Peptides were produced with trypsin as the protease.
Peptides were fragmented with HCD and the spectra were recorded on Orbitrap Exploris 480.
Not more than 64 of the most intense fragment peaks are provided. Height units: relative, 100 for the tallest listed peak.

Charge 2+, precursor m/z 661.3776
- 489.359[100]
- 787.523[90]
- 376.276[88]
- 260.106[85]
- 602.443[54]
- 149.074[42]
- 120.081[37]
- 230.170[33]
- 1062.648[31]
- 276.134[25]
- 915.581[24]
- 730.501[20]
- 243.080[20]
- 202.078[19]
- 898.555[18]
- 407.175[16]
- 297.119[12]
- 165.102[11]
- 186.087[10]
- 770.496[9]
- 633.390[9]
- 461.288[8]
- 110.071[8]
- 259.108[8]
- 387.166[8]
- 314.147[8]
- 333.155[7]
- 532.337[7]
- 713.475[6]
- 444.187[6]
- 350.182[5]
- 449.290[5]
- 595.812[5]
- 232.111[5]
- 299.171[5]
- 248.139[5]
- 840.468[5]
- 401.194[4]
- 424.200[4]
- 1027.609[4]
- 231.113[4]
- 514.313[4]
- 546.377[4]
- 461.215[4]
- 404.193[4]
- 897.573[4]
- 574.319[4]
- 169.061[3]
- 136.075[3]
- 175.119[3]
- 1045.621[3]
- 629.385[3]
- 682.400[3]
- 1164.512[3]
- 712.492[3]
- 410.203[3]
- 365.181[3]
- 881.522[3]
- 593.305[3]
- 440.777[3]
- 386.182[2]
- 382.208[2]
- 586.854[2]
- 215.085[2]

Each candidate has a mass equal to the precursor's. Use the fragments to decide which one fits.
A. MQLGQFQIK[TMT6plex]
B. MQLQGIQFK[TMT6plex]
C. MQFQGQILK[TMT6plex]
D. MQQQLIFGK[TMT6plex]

Answer C: MQFQGQILK[TMT6plex].

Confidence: 99%
Fragment annotation:
y(1) 376.276
y(2) 489.359
y(3) 602.443
y(4) 730.501
y(5) 787.523
y(6) 915.581
y(7) 1062.648
b(2) 260.106
b(3) 407.175
y(4)-18 712.492
y(4)-17 713.475
y(5)-17 770.496
y(6)-17 898.555
y(7)-17 1045.621
b(2)-17 243.080
a(2) 232.111
internal-QG 186.087
internal-QF-28 248.139
internal-QF 276.134
internal-GQI 299.171
internal-QGQ 314.147
internal-FQG 333.155
internal-QFQ 404.193
internal-QFQG 461.215
immonium F 120.081
tag ion 230.170